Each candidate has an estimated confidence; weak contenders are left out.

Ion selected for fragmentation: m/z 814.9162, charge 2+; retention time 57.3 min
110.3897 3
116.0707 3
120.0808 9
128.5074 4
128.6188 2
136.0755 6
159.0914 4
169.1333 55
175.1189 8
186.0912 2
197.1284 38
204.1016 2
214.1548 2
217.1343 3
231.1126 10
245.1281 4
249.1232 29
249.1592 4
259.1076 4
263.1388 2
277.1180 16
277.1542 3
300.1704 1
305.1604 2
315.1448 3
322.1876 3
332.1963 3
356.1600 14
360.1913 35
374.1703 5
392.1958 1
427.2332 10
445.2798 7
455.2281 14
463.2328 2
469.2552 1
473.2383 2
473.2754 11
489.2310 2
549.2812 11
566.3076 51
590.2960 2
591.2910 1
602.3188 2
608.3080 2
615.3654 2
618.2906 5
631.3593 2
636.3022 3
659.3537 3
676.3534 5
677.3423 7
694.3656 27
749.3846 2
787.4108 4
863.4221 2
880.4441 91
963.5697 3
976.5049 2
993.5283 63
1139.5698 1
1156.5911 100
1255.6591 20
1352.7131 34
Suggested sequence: EFPVYLWQPFFR
How sure: confident, 99%
Modified residues: none | Elemental formula: C84H109N17O17 | Monoisotopic mass: 1627.8187 Da | Explained intensity: 92% | Bonds covered: 10 of 11 | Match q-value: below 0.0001 | Protein: Protein Niban 1 (NIBAN1, Q9BZQ8) | Protein positions: 161-172 | Species: Homo sapiens | Observed mass: 1627.818 Da
Fragment annotation: 120.0808 = Imm-F, 136.0755 = Imm-Y, 159.0914 = Imm-W, 169.1333 = internal PV-CO, 175.1189 = y1, 197.1284 = internal PV, 217.1343 = internal FP-CO, 245.1281 = internal FP, 249.1232 = a2, 249.1592 = internal YL-CO, 259.1076 = b2-H2O, 263.1388 = internal VY, 277.1180 = b2, 277.1542 = internal YL, 300.1704 = internal LW, 305.1604 = y2-NH3, 315.1448 = internal WQ, 322.1876 = y2, 356.1600 = b3-H2O, 360.1913 = internal PVY, 374.1703 = b3, 392.1958 = internal PFF, 455.2281 = b4-H2O, 463.2328 = internal YLW, 469.2552 = y3, 473.2383 = b4, 473.2754 = internal PVYL, 549.2812 = y4-NH3, 566.3076 = y4, 591.2910 = internal YLWQ, 608.3080 = a5, 618.2906 = b5-H2O, 636.3022 = b5, 659.3537 = internal PVYLW, 677.3423 = y5-NH3, 694.3656 = y5, 749.3846 = b6, 787.4108 = internal PVYLWQ, 863.4221 = y6-NH3, 880.4441 = y6, 976.5049 = y7-NH3, 993.5283 = y7, 1139.5698 = y8-NH3, 1156.5911 = y8, 1255.6591 = y9, 1352.7131 = y10

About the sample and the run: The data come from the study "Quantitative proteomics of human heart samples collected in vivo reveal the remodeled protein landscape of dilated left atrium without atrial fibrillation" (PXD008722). The sample was obtained from Homo sapiens. Protease: trypsin. The spectra come from Q Exactive, and fragmentation was by HCD.